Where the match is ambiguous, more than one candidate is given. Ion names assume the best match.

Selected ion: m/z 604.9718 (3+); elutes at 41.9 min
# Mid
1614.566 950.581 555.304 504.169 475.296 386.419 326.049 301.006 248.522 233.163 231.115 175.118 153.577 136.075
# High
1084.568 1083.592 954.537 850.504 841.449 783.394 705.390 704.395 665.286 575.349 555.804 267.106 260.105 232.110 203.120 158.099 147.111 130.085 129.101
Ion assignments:
175.118,y1+ +R
575.349,y5+
704.395,y6+ +E
841.449,y7+ +H
954.537,y8+ +I
1083.592,y9+ +E
231.115,b2+ +MV
783.394,y13-NH3++
203.120,a2+
267.106,int HE
136.075,imm. Y
Best hit: MVQAYHEIHETVLSR
Probability correct: 99%
PTMs: none
Chemical formula: C79H125N23O24S
Mass error: -2.9 ppm
Bond coverage: 7 of 14
Protein's organism: Nitrospira moscoviensis
Measured neutral mass: 1811.894 Da
Residues the ladder does not order: M1-V2, Q3-H6, T11-S14

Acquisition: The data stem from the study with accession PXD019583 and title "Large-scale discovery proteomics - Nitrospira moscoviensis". The sample comes from Nitrospira moscoviensis. Experimental condition: run type: fraction series; strain: M-1; genome: NZ_CP011801.1; material: cells; medium: NOB mineral salts medium with nitrite; setting: membrane bioreactor, steady state; extract: soluble protein fraction, high pH reversed-phase fractionated; fraction: high pH fraction 8. Digestion protease: trypsin. For these measurements the instrument was Q Exactive.